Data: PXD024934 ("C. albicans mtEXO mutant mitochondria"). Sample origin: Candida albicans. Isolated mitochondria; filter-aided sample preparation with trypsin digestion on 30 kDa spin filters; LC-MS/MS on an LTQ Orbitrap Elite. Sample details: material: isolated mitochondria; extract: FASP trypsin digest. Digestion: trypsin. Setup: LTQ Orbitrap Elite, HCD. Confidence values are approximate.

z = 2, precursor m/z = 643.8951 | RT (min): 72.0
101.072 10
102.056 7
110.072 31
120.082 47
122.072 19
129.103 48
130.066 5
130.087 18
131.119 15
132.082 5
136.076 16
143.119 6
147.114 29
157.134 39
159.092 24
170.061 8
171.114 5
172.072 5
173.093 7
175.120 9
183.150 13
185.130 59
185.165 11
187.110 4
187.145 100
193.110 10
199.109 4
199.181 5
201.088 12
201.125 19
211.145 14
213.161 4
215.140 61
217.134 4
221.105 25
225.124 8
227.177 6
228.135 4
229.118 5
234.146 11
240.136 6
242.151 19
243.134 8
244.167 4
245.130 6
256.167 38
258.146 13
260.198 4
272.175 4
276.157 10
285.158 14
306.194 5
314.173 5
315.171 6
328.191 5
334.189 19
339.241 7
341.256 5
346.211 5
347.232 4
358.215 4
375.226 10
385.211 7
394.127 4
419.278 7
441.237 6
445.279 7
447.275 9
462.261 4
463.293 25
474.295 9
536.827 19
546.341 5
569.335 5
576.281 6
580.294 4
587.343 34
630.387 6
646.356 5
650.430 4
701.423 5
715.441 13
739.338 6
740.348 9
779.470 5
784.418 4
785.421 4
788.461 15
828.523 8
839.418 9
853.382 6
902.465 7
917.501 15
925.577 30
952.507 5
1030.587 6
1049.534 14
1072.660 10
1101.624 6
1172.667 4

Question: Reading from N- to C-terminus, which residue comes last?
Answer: K, lysine.

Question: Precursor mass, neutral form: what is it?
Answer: Taking the proton mass 1.00728 off the m/z and then multiplying by 2 gives 1285.776 Da.

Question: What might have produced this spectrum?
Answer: {"TIFPIKPTIEK": "99%"}

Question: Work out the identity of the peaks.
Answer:
147.114 y1
276.157 y2
587.343 y5
715.441 y6
828.523 y7
925.577 y8
463.293 y8(2+)
536.827 y9(2+)
215.140 b2
129.103 y1-H2O
130.087 y1-NH3
258.146 y2-H2O
569.335 y5-H2O
187.145 a2
339.241 internal-PIK
358.215 internal-IFP
441.237 internal-PTIE
650.430 internal-PIKPTI
102.056 E immonium
120.082 F immonium
Likely interfering peptide: IAALESAGVVVEK/2 at m/z 643.37, with b2 185.130, b3 256.167, y3 375.226, y4 474.295, y6 630.387, y7 701.423, y8 788.461, y9 917.501, y10 1030.587, y11 1101.624, y12 1172.667